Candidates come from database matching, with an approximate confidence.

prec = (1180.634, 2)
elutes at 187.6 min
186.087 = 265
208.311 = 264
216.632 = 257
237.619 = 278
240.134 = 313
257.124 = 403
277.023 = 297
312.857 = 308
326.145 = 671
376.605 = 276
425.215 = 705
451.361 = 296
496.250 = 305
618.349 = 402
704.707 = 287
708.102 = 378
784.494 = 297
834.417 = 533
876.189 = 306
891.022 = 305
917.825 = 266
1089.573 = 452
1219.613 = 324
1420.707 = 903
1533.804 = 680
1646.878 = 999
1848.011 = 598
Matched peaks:
mz,ion
618.349,y5
834.417,y7 +TD
1089.573,y10 +AAI
1420.707,y13 +TTE
1533.804,y14 +L
1646.878,y15 +L
186.087,b2 +NA
257.124,b3 +A
326.145,b4-18
425.215,b5-18
496.250,b6-18
Suggested sequence: NAASVASILLTTEAAITDVKEDK (fairly confident)
PTMs: none
Calculated mass: 2359.2482 Da
Intensity explained: 56%
Bond coverage: 8 of 22
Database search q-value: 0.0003
From protein: Chaperonin GroEL (groEL, Q8KF02)
Protein's organism: Chlorobaculum tepidum

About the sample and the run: The material is from Chlorobaculum tepidum TLS. The sample was digested using trypsin. These are HCD spectra.